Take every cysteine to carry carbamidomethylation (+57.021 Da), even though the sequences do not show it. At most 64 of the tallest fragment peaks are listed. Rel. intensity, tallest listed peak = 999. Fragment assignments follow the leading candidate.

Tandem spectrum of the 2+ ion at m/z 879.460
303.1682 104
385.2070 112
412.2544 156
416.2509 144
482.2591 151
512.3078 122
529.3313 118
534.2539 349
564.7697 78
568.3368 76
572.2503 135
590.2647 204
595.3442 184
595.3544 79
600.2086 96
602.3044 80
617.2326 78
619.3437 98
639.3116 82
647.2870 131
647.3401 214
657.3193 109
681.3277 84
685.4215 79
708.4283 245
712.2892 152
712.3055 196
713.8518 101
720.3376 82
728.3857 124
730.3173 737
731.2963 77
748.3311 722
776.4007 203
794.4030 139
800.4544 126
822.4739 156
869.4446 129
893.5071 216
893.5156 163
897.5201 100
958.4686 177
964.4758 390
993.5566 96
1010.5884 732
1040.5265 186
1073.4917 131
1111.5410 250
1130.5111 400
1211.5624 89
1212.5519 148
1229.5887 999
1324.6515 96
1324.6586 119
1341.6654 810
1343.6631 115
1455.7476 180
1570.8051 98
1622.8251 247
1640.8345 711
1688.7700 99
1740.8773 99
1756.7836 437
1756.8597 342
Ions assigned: y3+ +NAV at 303.17 | y4+ +I at 416.25 | y5+ +L at 529.33 | y7+ +GV at 685.42 | y8+ +D at 800.45 | y10+ +PI at 1010.59 | b5+ at 590.26 | b6+ +G at 647.29 | b7+ +T at 748.33 | b9+ +PI at 958.47 | b10+ +D at 1073.49 | b11+ +G at 1130.51 | b12+ +V at 1229.59 | b14+ +LI at 1455.75 | b16+ +NA at 1640.83 | y5-NH3+ at 512.31 | y10-NH3+ at 993.56 | b5-H2O+ at 572.25 | b7-H2O+ at 730.32 | b7-NH3+ at 731.30 | b12-H2O+ at 1211.56 | b12-NH3+ at 1212.55 | b13-H2O+ at 1324.66 | b16-H2O+ at 1622.83 | a7+ at 720.34 | internal-IDGV at 385.21 | internal-LINA at 412.25 | internal-PIDGV at 482.26 | internal-PIDGVL at 595.34
Peptide call: ITCTNGTPIDGVLINAV
Match probability: 0.99
Chemical formula: C75H128N20O26S
Calculated mass: 1756.9029 Da
Matched intensity: 54%
Bond coverage: 10 of 16
Protein match: Tail fiber protein (A0A6M4B9N9)
Measured neutral mass: 1756.905 Da
Order not fixed by the main ion series: I1-N5, P8-I9, N15-A16

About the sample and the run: Protease for the digest: trypsin. Data were collected on timsTOF HT.